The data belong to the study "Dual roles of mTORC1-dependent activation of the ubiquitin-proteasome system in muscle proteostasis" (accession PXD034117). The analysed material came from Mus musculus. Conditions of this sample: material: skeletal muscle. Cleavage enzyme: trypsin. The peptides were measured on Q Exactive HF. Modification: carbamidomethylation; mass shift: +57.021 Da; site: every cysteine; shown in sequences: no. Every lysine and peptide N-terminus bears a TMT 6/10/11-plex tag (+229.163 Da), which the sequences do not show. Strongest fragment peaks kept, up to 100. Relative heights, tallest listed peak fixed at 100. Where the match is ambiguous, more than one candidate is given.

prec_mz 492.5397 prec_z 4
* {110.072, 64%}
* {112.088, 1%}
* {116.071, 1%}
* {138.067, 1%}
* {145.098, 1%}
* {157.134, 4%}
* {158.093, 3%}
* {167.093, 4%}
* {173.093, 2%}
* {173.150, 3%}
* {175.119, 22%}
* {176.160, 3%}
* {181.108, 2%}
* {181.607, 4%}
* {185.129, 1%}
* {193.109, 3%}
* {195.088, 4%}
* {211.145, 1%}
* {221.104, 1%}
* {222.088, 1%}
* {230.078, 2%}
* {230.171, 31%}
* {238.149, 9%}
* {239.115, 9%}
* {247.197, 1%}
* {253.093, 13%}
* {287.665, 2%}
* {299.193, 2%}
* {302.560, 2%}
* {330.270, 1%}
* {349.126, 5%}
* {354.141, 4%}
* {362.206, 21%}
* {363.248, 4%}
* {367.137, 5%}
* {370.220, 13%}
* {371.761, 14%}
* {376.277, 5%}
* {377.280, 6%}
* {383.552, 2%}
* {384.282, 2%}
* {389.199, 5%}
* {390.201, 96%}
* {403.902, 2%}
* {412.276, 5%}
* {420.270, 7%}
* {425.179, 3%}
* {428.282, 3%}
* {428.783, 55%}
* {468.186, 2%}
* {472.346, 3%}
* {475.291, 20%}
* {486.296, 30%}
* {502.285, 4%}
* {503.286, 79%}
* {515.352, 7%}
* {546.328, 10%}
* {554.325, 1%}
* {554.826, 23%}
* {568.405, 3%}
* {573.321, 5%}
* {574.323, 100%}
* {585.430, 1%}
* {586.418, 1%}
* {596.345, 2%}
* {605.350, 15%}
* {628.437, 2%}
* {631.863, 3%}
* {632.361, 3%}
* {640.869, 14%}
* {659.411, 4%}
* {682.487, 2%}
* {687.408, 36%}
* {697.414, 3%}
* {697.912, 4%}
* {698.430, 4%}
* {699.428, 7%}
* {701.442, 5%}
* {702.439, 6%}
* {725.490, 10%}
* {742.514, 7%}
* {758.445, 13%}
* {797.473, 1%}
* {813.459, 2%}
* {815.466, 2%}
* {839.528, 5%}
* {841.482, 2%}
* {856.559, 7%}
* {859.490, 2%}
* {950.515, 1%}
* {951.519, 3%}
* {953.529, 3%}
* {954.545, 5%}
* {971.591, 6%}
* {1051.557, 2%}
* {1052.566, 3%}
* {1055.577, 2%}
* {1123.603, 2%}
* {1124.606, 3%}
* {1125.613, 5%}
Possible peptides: {"CLALATHDNPLKR": "99%"}
PTMs: only the fixed ones
Molecular formula: C80[13C]8H149N23[15N]2O23S
Calculated monoisotopic mass: 1966.1188 Da
Share of listed intensity explained: 84%
Cleavages seen: 10 of 12
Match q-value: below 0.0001
Neutral mass: 1966.130 Da
Residues whose order the peaks leave open: P10-K12
Fragment assignments: 574.32 b3, 390.20 b1, 503.29 b2, 110.07 imm H, 428.78 y5(2+), 687.41 b4, 230.17 cleaved tag, 486.30 y6(2+), 554.83 y7(2+), 175.12 y1, 362.21 a1, 475.29 a2, 605.35 y8(2+), 640.87 y9(2+), 371.76 y4(2+), 253.09 int HD, 758.45 b5, 370.22 y7(3+), 725.49 y4-17, 546.33 a3, 239.12 int TH, 856.56 y5, 420.27 y5-17(2+), 515.35 y2-17, 742.51 y4, 971.59 y6, 839.53 y5-17, 367.14 int HDN, 363.25 y4-17(2+), 157.13 int LA-28, 354.14 int THD, 659.41 a4, 697.91 y10(2+) iso1, 632.36 y9-17(2+), 631.86 y9-18(2+), 697.41 y10(2+), 158.09 y1-17, 425.18 int ATHD, 568.41 int PLK, 596.35 y8-18(2+), 230.08 int DN, 859.49 b6, 841.48 b6-18, 468.19 int THDN, 628.44 y3-17, 173.09 int AT, 403.90 y8(3+), 112.09 imm R-17, 185.13 int LA, 221.10 int TH-18, 145.10 int AT-28, 211.15 int PL